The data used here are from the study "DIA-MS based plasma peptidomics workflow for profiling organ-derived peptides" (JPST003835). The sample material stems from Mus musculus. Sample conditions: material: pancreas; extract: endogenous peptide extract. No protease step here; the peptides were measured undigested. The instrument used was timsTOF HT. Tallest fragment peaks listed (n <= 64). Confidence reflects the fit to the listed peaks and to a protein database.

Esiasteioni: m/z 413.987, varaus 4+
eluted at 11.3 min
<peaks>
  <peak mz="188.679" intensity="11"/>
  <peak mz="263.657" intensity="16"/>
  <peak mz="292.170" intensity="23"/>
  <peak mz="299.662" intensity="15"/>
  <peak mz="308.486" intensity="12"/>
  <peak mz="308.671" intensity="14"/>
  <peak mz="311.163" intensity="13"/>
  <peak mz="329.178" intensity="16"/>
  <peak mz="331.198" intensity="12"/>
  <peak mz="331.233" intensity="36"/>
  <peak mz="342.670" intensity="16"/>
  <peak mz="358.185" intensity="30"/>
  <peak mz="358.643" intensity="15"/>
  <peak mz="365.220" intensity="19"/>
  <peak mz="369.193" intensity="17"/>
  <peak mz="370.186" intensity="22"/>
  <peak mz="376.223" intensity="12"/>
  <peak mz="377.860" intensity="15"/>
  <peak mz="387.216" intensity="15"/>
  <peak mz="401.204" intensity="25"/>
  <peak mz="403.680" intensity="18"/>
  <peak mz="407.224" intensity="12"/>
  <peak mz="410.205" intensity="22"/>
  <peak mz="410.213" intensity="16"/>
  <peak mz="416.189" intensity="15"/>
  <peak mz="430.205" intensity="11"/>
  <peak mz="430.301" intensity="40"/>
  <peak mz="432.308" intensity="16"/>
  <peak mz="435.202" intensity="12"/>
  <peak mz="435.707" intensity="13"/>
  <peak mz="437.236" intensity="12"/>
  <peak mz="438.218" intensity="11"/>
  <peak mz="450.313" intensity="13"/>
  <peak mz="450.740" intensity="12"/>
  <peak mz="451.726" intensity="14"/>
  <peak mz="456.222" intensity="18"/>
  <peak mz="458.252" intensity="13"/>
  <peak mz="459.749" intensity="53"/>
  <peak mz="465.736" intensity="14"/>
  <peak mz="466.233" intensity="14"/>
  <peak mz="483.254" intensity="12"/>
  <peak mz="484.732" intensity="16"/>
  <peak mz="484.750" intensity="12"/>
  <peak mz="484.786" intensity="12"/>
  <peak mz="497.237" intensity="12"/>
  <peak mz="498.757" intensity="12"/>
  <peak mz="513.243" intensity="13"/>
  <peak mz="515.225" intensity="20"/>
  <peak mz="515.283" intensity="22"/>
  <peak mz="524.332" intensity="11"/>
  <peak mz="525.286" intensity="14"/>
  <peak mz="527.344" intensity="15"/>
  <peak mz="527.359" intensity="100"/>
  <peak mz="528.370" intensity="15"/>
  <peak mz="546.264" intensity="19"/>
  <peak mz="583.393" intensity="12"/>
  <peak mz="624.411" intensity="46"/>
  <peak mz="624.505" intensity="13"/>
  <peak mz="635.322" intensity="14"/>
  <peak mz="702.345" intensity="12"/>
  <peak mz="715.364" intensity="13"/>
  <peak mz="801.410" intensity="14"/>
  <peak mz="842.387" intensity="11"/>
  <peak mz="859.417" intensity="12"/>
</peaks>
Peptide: VADKKEETQPPVALK
Conf.: highly likely, 90%
Alternative assignments: none
Molecular formula: C73H125N19O24 | Calculated mass: 1651.9145 Da | Cleavages seen: 4 of 14 | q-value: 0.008 | Source protein: SERPINE1 mRNA-binding protein 1 (Serbp1, Q9CY58) | Protein's organism: Mus musculus | Measured neutral mass: 1651.919 Da | Order not fixed by the main ion series: V1-Q9, A13-K15
Peaks accounted for: 527.36 (y5), 624.41 (y6), 430.30 (y4), 331.23 (y3)